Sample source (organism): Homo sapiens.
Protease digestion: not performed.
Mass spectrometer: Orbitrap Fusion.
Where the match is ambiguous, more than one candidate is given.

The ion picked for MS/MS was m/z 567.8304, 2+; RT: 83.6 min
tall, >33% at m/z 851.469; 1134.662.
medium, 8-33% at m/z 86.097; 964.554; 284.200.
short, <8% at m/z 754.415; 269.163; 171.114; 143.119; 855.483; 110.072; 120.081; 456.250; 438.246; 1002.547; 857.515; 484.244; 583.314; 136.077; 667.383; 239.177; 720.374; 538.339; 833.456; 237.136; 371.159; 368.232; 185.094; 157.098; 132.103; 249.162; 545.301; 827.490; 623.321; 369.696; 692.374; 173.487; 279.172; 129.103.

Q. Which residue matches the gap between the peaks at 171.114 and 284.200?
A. The gap amounts to 113.086; the matching residue is leucine or isoleucine (L/I) at residue mass 113.084.

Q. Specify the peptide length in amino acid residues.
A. Peptide length = 11 residues.

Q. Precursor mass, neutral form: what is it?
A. 1133.646 Da; that is (m/z − 1.00728) times 2.

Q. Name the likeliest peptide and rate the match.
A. {"GLLPSEGIVHL": "almost certain"}

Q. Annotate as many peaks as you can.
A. immonium L/I (86.097); immonium H (110.072); y1 (132.103); a2 (143.119); internal-PS-28 (157.098); b2 (171.114); internal-PS (185.094); internal-VH (237.136); y2 (269.163); b3 (284.200); y3 (368.232); internal-PSEG (371.159); internal-PSEGI (484.244); y5 (538.339); internal-PSEGIV (583.314); y6 (667.383); y7 (754.415); y8-18 (833.456); y8 (851.469); y9 (964.554); p (1134.662)